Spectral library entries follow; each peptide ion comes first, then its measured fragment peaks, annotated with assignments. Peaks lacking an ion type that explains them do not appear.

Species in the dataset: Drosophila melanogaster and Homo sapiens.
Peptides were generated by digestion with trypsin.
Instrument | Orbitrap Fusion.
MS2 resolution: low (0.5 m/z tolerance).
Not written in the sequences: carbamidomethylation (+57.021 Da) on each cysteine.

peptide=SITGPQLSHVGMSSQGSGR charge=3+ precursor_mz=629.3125
110.24 / 17 [imm. H];
173.11 / 100 [a2];
175.16 / 15 [y1];
183.11 / 14 [b2-H2O];
201.08 / 33 [b2];
284.12 / 19 [b3-H2O];
341.15 / 14 [b4-H2O];
376.15 / 13 [y4];
438.18 / 17 [b5-H2O];
483.24 / 32 [y10++];
504.24 / 25 [y5];
595.31 / 14 [y12++];
623.35 / 17 [p-H2O+++];
678.30 / 17 [y7];
764.35 / 33 [y15++];
792.96 / 42 [y16++];
843.45 / 99 [y17++];
866.25 / 46 [y9];
867.21 / 18 [y9 isotope];
965.39 / 24 [y10];
966.34 / 14 [y10 isotope]
Chance of being right: 0.99

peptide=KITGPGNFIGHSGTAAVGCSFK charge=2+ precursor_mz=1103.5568
129.08 / 13 [y1-H2O];
381.22 / 22 [y3];
400.19 / 13 [b4];
541.18 / 19 [y4];
554.12 / 8 [b6];
598.15 / 78 [y5];
599.19 / 10 [y5 isotope];
633.80 / 6 [b13++];
668.21 / 8 [b7];
697.17 / 31 [y6];
698.19 / 11 [y6 isotope];
719.84 / 7 [b15++];
755.49 / 16 [b16++];
768.22 / 18 [y7];
804.79 / 6 [b17++];
815.30 / 13 [b8];
839.24 / 15 [y8];
900.39 / 9 [a9];
903.90 / 33 [y18++];
913.57 / 11 [b19++];
928.34 / 22 [b9];
929.39 / 7 [b9 isotope];
932.50 / 45 [y19++];
940.35 / 7 [y9];
957.05 / 19 [b20++];
982.95 / 100 [y20++];
997.36 / 17 [y10];
1030.75 / 37 [b21++ or y21-H2O++];
1039.46 / 26 [y21++];
1084.39 / 24 [y11];
1085.29 / 12 [y11 isotope];
1094.66 / 94 [p-H2O++];
1122.48 / 14 [b11];
1209.53 / 5 [b12];
1221.42 / 7 [y12];
1278.44 / 18 [y13]
Chance of being right: 0.99

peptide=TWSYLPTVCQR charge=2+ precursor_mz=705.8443
136.17 / 4 [imm. Y];
159.15 / 24 [imm. W];
175.17 / 5 [y1];
260.20 / 30 [a2];
270.20 / 3 [b2-H2O];
288.21 / 28 [b2];
357.17 / 12 [b3-H2O];
375.19 / 8 [b3];
446.21 / 3 [y3-NH3];
463.22 / 5 [y3];
510.21 / 3 [a4];
520.23 / 8 [b4-H2O];
623.28 / 3 [a5];
633.27 / 5 [b5-H2O];
655.29 / 3 [y10++];
663.30 / 4 [y5];
742.27 / 4 [y6-H2O];
743.28 / 6 [y6-NH3];
760.30 / 100 [y6];
761.27 / 28 [y6 isotope];
873.37 / 19 [y7];
874.37 / 8 [y7 isotope];
1036.41 / 12 [y8];
1037.44 / 6 [y8 isotope];
1123.42 / 39 [y9];
1124.41 / 19 [y9 isotope]
Chance of being right: 0.99

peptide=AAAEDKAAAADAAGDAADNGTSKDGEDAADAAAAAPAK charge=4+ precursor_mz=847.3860
115.11 / 15 [a2];
129.12 / 31 [y1-H2O];
143.00 / 21 [b2];
147.07 / 15 [y1];
315.14 / 85 [y3];
329.15 / 17 [b7++];
386.18 / 43 [y4];
457.18 / 32 [y5];
458.27 / 36 [b5];
493.26 / 45 [b11++];
521.79 / 16 [y12++];
528.45 / 100 [y6];
529.45 / 43 [y6 isotope];
599.20 / 29 [y7];
650.17 / 28 [b15++];
657.05 / 18 [b7];
670.23 / 31 [y8];
685.74 / 18 [b16++];
728.32 / 27 [b8];
785.30 / 37 [y9];
799.28 / 19 [b9];
856.24 / 24 [y10];
973.57 / 31 [y21++];
1009.08 / 27 [y22++];
1056.37 / 17 [b12];
1130.72 / 60 [y25++]
Chance of being right: 0.99